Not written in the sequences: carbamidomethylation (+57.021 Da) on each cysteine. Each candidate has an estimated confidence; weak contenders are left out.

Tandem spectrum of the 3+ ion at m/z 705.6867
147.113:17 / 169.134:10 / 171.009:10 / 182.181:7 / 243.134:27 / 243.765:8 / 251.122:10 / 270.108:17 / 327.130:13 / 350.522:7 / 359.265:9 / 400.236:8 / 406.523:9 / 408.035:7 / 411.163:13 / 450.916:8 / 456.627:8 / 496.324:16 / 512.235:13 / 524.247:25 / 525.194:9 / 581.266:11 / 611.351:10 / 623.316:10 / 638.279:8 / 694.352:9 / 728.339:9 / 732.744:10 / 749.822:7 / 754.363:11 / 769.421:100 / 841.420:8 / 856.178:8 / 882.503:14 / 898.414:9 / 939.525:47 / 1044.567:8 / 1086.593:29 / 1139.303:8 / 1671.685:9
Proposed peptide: SGPGDELLEMFGISAN(+0.98)HIVK
Confidence: strong
Competing matches: none in contention
Mods: deamidation on N16; Monoisotopic mass: 2114.0354 Da; Error: +1.4 ppm; Share of listed intensity explained: 61%
Interpreted peaks: 769.421 is y7 | 939.525 is y9 | 1086.593 is y10 | 243.134 is internal EL | 147.113 is y1 | 270.108 is internal PGD | 496.324 is y4 | 882.503 is y8 | 411.163 is internal SAN(+0.98)H | 512.235 is internal PGDEL | 327.130 is internal GPGD | 611.351 is y5 | 898.414 is b9 | 359.265 is y3 | 525.194 is b6-H2O | 638.279 is b7-H2O

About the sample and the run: Enzyme: trypsin. Mass spectrometer: Q Exactive.